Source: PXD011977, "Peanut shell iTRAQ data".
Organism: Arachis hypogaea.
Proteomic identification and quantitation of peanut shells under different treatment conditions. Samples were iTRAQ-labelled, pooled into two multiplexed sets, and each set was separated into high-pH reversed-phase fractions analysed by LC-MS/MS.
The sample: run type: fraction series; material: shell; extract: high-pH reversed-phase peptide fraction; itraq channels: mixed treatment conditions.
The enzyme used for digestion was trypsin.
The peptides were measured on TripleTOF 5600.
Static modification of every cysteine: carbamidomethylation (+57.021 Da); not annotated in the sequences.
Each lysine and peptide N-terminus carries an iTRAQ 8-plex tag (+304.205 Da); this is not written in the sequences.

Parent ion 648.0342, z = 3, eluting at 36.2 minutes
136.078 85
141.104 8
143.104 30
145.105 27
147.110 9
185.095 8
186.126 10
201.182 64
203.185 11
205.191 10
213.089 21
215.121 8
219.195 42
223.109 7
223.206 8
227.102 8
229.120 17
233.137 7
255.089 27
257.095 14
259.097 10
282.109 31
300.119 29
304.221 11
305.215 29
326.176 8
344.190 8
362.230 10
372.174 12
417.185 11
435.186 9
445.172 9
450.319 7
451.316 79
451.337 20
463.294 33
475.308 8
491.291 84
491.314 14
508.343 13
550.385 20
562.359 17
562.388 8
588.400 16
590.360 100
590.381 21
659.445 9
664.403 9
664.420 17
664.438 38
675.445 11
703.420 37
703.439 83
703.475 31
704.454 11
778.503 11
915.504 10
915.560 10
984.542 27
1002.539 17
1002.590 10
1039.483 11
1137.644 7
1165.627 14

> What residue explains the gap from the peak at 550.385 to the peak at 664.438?
gap=114.053; residue=asparagine (N); residue mass=114.043

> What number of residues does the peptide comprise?
Length: 11 residues.

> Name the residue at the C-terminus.
Residue: lysine (K).

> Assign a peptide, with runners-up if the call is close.
WVLPDSYLNVK (confidence 99%)

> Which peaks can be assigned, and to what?
imm(Y): 136.078
internal PDS-H2O: 282.109
internal PDS: 300.119
tag ion: 305.215
y(1): 451.316
a(1): 463.294
b(1): 491.291
y(2): 550.385
a(2): 562.359
b(2): 590.360
y(3): 664.438
a(3): 675.445
b(3): 703.439
b(6)-H2O: 984.542
b(6): 1002.539
b(7): 1165.627

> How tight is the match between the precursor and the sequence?
The calculated m/z comes out at 648.0468, for an error of -19.4 ppm.